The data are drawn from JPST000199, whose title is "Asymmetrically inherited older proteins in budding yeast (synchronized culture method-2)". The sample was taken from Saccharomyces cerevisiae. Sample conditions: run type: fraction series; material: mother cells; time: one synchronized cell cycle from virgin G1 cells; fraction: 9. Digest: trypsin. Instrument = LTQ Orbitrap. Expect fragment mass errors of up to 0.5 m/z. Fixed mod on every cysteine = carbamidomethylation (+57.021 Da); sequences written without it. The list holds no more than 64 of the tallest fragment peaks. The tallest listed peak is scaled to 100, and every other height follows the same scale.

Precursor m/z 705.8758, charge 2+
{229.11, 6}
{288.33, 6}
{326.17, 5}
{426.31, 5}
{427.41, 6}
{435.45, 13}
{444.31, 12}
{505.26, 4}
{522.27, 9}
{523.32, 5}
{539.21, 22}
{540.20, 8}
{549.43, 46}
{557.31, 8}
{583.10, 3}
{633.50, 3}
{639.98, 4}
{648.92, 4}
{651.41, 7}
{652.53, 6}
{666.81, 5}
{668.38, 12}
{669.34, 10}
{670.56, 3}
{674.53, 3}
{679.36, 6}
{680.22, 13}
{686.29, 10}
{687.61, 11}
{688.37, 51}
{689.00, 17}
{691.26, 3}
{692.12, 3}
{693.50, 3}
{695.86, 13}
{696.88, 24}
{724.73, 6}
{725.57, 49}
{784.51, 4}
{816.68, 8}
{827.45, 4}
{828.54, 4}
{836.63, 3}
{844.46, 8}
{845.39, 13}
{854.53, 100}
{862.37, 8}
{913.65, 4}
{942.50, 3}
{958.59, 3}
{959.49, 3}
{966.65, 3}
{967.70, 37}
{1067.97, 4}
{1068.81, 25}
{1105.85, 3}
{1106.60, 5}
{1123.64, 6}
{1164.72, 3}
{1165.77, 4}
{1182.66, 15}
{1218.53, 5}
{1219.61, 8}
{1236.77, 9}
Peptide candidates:
1. NNNTIEGLNFIR(+6.02) [very high]
Chemical formula: C54[13C]6H97N19O20; Calculated mass: 1409.7359 Da; Mass error: +0.8 ppm; Matched intensity: 50%; Cleavages seen: 6 of 11; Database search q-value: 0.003; Species: Saccharomyces cerevisiae; Residues the ladder does not order: G7-R12
Annotated peaks: 229.11 [b2], 326.17 [b3-NH3], 426.31 [b4-H2O], 444.31 [b4], 539.21 [b5-H2O], 557.31 [b5], 648.92 [y11^2], 651.41 [y5-NH3], 668.38 [y5 or b6-H2O], 686.29 [b6], 696.88 [precursor-H2O^2], 725.57 [y6], 828.54 [a8], 836.63 [y7-H2O], 854.53 [y7], 942.50 [a9], 967.70 [y8], 1068.81 [y9], 1164.72 [y10-H2O], 1165.77 [y10-NH3], 1182.66 [y10]